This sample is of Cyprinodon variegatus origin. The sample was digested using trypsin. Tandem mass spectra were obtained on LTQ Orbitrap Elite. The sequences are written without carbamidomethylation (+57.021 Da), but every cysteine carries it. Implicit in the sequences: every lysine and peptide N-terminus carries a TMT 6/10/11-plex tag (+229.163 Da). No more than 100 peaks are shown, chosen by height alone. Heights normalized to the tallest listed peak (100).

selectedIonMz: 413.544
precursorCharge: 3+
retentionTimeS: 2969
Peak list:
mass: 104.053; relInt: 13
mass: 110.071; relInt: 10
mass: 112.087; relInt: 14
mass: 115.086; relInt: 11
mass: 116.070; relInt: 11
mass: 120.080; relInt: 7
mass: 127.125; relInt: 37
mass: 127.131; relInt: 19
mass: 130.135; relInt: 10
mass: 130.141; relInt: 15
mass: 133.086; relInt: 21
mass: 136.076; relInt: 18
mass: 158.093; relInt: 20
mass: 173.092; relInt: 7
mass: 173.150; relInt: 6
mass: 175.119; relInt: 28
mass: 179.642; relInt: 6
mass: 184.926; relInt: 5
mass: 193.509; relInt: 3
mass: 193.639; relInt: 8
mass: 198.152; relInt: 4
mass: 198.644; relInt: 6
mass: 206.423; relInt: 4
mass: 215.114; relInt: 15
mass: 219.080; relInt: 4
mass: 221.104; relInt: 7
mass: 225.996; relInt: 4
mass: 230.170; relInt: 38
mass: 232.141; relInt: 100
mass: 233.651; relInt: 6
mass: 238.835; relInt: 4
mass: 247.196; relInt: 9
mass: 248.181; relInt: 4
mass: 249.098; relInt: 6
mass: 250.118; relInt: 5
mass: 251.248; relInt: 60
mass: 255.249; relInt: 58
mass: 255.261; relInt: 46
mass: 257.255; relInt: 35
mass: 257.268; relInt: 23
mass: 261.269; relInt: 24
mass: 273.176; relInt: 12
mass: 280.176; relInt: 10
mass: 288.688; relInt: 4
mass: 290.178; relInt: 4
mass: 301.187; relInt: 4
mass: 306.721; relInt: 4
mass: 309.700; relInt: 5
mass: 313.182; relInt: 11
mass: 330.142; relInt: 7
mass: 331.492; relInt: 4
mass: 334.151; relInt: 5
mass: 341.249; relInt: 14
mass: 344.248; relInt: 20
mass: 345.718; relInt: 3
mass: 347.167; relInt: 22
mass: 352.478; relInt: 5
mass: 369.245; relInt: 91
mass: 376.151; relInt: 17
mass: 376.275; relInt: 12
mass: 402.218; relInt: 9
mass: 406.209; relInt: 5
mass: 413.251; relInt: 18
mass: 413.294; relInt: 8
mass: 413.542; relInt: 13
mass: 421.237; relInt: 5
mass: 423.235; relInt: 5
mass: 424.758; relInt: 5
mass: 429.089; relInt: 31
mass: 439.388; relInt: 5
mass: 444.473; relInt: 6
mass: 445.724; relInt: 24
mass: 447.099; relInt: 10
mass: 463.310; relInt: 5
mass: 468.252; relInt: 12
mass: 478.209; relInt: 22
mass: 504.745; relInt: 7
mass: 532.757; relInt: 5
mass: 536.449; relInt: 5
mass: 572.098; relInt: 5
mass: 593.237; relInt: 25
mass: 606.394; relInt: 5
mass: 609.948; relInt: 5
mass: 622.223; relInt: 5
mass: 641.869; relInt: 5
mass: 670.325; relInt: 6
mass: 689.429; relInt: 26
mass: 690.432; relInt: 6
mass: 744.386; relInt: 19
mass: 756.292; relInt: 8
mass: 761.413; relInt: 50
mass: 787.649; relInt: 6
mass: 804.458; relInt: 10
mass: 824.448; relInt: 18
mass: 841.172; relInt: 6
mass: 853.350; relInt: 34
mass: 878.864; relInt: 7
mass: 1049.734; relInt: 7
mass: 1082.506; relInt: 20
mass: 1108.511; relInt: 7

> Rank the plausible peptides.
{"RPYDMDGR": "very strong, 99%"}

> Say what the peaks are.
Imm-M	104.053
Imm-R-NH3	112.087
tag reporter	127.125
tag reporter	127.131
tag reporter	130.135
tag reporter	130.141
Imm-Y	136.076
y1-NH3	158.093
y1	175.119
b1 2+	193.639
y2-NH3	215.114
tag ion	230.170
y2	232.141
b2-NH3 2+	233.651
y3-NH3	330.142
y3	347.167
int PYD	376.151
p 3+	413.542
y4	478.209
b7 2+	532.757
y5	593.237
b4-NH3	744.386
y6	756.292
b4	761.413
y7	853.350